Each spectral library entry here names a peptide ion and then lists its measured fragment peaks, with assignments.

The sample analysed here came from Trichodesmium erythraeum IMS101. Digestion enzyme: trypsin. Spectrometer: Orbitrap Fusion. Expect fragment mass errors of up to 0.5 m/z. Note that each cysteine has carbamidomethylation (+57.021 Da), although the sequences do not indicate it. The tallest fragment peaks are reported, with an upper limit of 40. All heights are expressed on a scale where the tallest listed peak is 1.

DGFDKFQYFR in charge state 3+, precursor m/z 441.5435
<peaks>
127.46  0.100
128.81  0.175
129.16  0.423
130.14  0.101
135.96  0.193 (immonium Y)
145.05  0.321 (a(2))
173.01  0.124 (b(2))
175.03  0.462 (y(1))
177.01  0.261
209.02  0.151
226.03  0.369
244.02  0.199
257.10  0.110
274.02  0.228
276.05  0.184
283.08  0.108
305.11  0.186 (y(2)-NH3)
322.09  0.389 (y(2))
323.13  0.138
373.05  0.178
439.12  0.132
445.22  0.143 (y(6)++)
468.13  0.164 (y(3)-NH3)
485.19  0.545 (y(3))
486.25  0.120 (y(3) 13C)
493.60  0.126
502.16  0.135 (y(7)++)
538.17  0.113
596.19  0.421 (y(4)-NH3)
597.14  0.188 (y(4)-NH3 13C)
613.21  0.659 (y(4))
613.71  0.138
614.23  0.279
615.25  0.099
725.26  0.140
760.23  1.000 (y(5))
760.71  0.131
761.26  0.705
762.34  0.143
1004.33  0.114
</peaks>
Assignment confidence: 99%

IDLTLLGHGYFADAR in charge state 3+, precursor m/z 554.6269
<peaks>
175.09  0.142 (y(1))
183.09  0.134
187.04  0.270
195.06  0.167
201.00  0.271 (a(2))
215.12  0.104
229.05  0.369 (b(2))
246.04  1.000 (y(2))
247.15  0.214
310.09  0.113
312.09  0.281
330.16  0.209
331.12  0.143
399.08  0.102
425.13  0.185 (b(4)-H2O)
443.20  0.158 (b(4))
468.63  0.176
469.16  0.231 (y(8)++)
497.60  0.146 (y(9)++)
498.12  0.127
579.19  0.137 (y(5))
610.16  0.112 (y(11)++)
661.24  0.161 (y(12)++)
676.38  0.114
695.26  0.117
698.52  0.114
714.27  0.107
748.30  0.102
775.75  0.104
799.27  0.743 (y(7))
800.25  0.481 (y(7) 13C)
801.32  0.151
936.33  0.172 (y(8))
937.33  0.280
993.35  0.499 (y(9))
994.33  0.464
995.35  0.168
1106.46  0.190 (y(10))
1107.40  0.143 (y(10) 13C)
1108.42  0.129
</peaks>
Assignment confidence: 99%

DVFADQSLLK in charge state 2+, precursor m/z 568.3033
<peaks>
127.64  0.038
130.40  0.037
137.73  0.049
138.23  0.038
142.26  0.067
147.27  0.078 (y(1))
169.31  0.050
187.25  1.000 (a(2))
188.19  0.077
191.22  0.140
215.22  0.228 (b(2))
216.17  0.036
219.19  0.083
244.14  0.041
260.29  0.103 (y(2))
313.17  0.069
315.18  0.036
331.16  0.045
334.20  0.055 (a(3))
373.28  0.058 (y(3))
384.19  0.044
402.17  0.052
426.20  0.084
444.21  0.041
460.33  0.118 (y(4))
497.23  0.056
515.25  0.056
516.27  0.039
531.18  0.036
549.22  0.042
571.32  0.095 (y(5)-NH3)
588.36  0.161 (y(5))
589.30  0.043 (y(5) 13C)
644.29  0.036
703.35  0.426 (y(6))
704.32  0.143 (y(6) 13C)
774.37  0.571 (y(7))
775.33  0.215 (y(7) 13C)
921.42  0.410 (y(8))
922.41  0.184 (y(8) 13C)
</peaks>
Assignment confidence: 99%

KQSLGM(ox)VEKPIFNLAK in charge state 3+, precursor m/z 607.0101
<peaks>
129.10  0.922 (b(2)++ or y(1)-H2O)
130.18  0.193
147.07  0.204 (y(1))
157.08  0.172
183.12  0.180
185.08  0.286
218.11  0.203 (y(2))
239.15  0.116 (b(2)-H2O)
240.13  0.283 (b(2)-NH3)
256.09  0.195
331.17  0.115 (y(3))
472.20  0.132
514.18  0.116 (b(5))
517.17  0.152
585.31  0.151
588.27  0.295
592.29  0.263 (y(5))
661.24  0.173 (b(6))
705.37  0.164 (y(6))
715.31  0.129
716.30  0.291
717.33  0.118
749.84  0.164
750.29  0.119
760.32  0.142 (b(7))
782.34  0.131 (y(14)++)
785.40  0.120 (y(7)-NH3)
802.40  1.000 (y(7))
803.37  0.421 (y(7) 13C)
805.36  0.127
825.30  0.154
845.36  0.470
846.42  0.147
889.35  0.132 (b(8))
930.50  0.192 (y(8))
958.42  0.205
1029.48  0.239
1030.44  0.117
1059.53  0.127 (y(9))
1060.58  0.120
</peaks>
Assignment confidence: 99%

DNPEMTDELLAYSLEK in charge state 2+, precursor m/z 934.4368
<peaks>
129.04  0.294 (y(1)-H2O)
136.02  0.243 (immonium Y)
147.06  0.274 (y(1))
171.07  0.256
195.05  0.270
199.04  0.559
226.99  1.000
230.06  0.332 (b(2))
327.05  0.438 (b(3))
358.06  0.459
367.10  0.287
389.13  0.309 (y(3))
439.03  0.577 (b(4)-NH3)
441.11  0.292
456.16  0.261 (b(4))
476.12  0.747 (y(4))
477.23  0.297 (y(4) 13C)
514.24  0.352
574.04  0.289
639.22  0.754 (y(5))
640.19  0.254 (y(5) 13C)
710.28  0.625 (y(6))
711.27  0.495
736.05  0.350
782.31  0.276
823.30  0.600 (y(7))
842.25  0.243
857.33  0.323
858.22  0.411
883.24  0.240
906.54  0.283
1004.38  0.253
1036.59  0.265
1066.47  0.287
1151.39  0.280
1180.42  0.301 (y(10))
1280.48  0.267
1281.46  0.789 (y(11))
1282.50  0.405 (y(11) 13C)
1413.51  0.379
</peaks>
Assignment confidence: 99%